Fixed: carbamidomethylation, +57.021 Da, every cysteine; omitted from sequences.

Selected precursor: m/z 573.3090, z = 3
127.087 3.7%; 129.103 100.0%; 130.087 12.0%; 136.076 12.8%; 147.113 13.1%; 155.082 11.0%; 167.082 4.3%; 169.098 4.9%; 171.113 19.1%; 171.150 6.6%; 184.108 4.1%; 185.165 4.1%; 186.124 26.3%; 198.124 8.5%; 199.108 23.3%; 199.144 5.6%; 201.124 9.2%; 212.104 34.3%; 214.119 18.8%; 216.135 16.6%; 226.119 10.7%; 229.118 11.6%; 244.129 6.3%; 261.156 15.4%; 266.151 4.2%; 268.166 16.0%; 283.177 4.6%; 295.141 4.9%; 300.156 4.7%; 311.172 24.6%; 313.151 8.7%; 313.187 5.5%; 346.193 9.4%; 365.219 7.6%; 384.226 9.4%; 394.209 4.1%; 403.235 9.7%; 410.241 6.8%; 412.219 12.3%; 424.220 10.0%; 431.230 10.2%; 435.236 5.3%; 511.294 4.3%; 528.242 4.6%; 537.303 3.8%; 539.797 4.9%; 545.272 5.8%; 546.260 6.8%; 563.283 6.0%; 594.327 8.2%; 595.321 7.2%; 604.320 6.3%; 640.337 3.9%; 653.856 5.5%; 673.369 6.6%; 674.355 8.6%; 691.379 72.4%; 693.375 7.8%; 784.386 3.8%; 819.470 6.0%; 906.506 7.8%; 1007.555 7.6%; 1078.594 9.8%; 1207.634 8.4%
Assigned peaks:
y(1) +K: 147.113
y(2) +N: 261.156
y(3) +Y: 424.220
y(4) +L: 537.303
y(5) +G: 594.327
y(6) +P: 691.379
y(6)^2+: 346.193
y(7) +K: 819.470
y(7)^2+: 410.241
y(8) +S: 906.506
y(9) +T: 1007.555
y(10) +A: 1078.594
y(10)^2+: 539.797
y(11) +E: 1207.634
y(11)^2+: 604.320
y(12)^2+ +V: 653.856
b(2) +TP: 199.108
b(3) +N: 313.151
b(4) +V: 412.219
b(5) +V: 511.294
b(6) +E: 640.337
y(1)-H2O: 129.103
y(1)-NH3: 130.087
y(2)-NH3: 244.129
y(6)-NH3: 674.355
y(11)-H2O^2+: 595.321
b(3)-H2O: 295.141
b(4)-H2O: 394.209
a(2): 171.113
a(4): 384.226
PG-CO internal: 127.087
PG internal: 155.082
VV-CO internal: 171.150
PN-CO internal: 184.108
NV-CO internal: 186.124
SK-H2O internal: 198.124
VV internal: 199.144
VE-CO internal: 201.124
PN internal: 212.104
NV internal: 214.119
SK internal: 216.135
VE internal: 229.118
PGL internal: 268.166
KPG internal: 283.177
VEA internal: 300.156
PNV internal: 311.172
NVV internal: 313.187
PGLY internal: 431.230
PGLYN internal: 545.272
immonium Y: 136.076
Top candidate: TPNVVEATSKPGLYNK
ID confidence: 99%
Precursor error: +0.3 ppm
Cleavages seen: 14 of 15
Protein match: Dynein axonemal heavy chain 17 (DNAH17, Q9UFH2)
Organism: Homo sapiens
Residues the ladder does not order: T1-P2

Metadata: This sample is of Homo sapiens origin. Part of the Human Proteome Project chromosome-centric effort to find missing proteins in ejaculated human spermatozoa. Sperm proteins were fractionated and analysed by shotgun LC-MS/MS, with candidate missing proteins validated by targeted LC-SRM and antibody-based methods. Sample details: material: ejaculated spermatozoa. For digestion, trypsin was used. Fragmentation mode: HCD.